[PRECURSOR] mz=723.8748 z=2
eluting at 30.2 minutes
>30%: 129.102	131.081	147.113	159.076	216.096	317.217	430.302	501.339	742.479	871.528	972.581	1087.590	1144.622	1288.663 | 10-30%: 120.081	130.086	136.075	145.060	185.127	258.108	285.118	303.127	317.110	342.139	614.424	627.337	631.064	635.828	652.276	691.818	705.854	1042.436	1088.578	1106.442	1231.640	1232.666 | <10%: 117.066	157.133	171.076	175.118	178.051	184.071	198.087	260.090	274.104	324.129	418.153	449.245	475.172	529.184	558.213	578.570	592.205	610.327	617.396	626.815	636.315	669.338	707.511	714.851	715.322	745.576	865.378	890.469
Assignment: SAGSGDTEQIALGIK
Certainty: 99%
Elemental formula: C60H103N17O24 | Theoretical neutral mass: 1445.7362 Da | Mass error: -0.8 ppm | Backbone bonds with an ion: 12 of 14 | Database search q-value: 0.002 | Species: Bacillus subtilis | Observed mass: 1445.735 Da
Matched peaks: 117.066 GS-CO internal; 129.102 y1-H2O; 130.086 y1-NH3; 131.081 a2; 145.060 GS internal; 147.113 y1; 157.133 IA-CO internal; 159.076 b2; 185.127 IA internal; 198.087 b3-H2O; 216.096 b3; 258.108 EQ internal; 274.104 GDT internal; 285.118 b4-H2O; 303.127 b4; 317.110 GSGD internal; 317.217 y3; 342.139 b5-H2O; 430.302 y4; 475.172 b6; 501.339 y5; 558.213 b7-H2O; 614.424 y6; 635.828 y13-H2O 2+; 636.315 y13-NH3 2+; 742.479 y7; 871.528 y8; 972.581 y9; 1087.590 y10; 1144.622 y11; 1231.640 y12; 1288.663 y13

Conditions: Organism: Bacillus subtilis. The study compares the proteome of Bacillus subtilis grown in two biofilm modes, pellicle biofilm and swarming, and the bacterial response to cerium oxide and SiO2 nanoparticles at high and low concentrations in each mode. Shotgun proteomics was used to find differences linked to growth mode, such as sporulation, and to nanoparticle exposure, such as iron homeostasis. Sample details: strain: NCIB3610. Proteolysis: trypsin. These spectra were measured on Q Exactive.